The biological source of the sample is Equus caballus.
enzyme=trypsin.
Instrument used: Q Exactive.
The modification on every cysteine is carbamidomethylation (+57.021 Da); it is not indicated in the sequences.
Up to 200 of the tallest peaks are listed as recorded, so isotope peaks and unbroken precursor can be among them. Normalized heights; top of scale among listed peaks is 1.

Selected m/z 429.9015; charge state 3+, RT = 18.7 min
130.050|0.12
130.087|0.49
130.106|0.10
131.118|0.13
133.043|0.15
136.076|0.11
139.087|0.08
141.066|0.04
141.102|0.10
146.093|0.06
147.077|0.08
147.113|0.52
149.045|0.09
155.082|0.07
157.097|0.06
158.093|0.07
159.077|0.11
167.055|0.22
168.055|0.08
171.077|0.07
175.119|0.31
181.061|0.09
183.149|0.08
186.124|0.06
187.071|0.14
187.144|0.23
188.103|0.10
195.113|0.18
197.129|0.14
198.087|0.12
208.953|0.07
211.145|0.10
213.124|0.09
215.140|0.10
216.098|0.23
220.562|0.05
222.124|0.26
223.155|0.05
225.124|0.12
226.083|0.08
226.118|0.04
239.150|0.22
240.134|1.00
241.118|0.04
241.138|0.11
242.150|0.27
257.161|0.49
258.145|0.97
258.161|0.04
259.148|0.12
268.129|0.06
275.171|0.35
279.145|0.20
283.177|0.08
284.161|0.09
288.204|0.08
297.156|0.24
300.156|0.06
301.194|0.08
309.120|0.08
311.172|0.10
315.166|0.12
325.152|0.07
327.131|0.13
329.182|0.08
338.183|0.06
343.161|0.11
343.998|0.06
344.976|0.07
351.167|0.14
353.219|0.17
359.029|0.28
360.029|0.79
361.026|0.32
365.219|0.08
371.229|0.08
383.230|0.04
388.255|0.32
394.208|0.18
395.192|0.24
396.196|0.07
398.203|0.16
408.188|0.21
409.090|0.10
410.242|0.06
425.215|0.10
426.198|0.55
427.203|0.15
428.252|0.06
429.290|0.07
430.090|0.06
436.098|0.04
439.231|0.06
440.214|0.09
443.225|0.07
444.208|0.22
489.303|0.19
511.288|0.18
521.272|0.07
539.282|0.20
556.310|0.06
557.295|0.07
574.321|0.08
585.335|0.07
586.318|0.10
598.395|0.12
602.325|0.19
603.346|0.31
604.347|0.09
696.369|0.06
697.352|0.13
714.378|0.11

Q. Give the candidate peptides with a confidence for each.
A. {"EKGEIQNTLQK": 0.99}

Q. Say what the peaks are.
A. 130.09 -> y1-NH3, 147.11 -> y1, 240.13 -> b2-H2O, 241.12 -> b2-NH3, 241.14 -> b2-H2O iso1, 257.16 -> y2-H2O, 258.15 -> b2, 259.15 -> b2 iso1, 275.17 -> y2, 297.16 -> b3-H2O, 300.16 -> internal-GEI, 311.17 -> internal-NTL-H2O, 315.17 -> b3, 329.18 -> internal-NTL, 371.23 -> y3-NH3, 388.26 -> y3, 426.20 -> b4-H2O, 427.20 -> b4-H2O iso1, 428.25 -> internal-KGEI, 444.21 -> b4, 489.30 -> y4, 539.28 -> b5-H2O, 557.30 -> b5, 585.34 -> y5-H2O, 586.32 -> y5-NH3, 603.35 -> y5, 604.35 -> y5 iso1, 714.38 -> y6-NH3

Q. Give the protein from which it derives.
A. Kallikrein B1 (KLKB1, A0A5F5PM23), residues 887 to 897.

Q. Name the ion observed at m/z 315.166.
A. m/z: 315.166 | Ion: b3 | Description: the first 3 residues (EKG), charge 1+

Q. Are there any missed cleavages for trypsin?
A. 1, C-terminal to K2.

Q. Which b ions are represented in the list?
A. b2, b3, b4 and b5.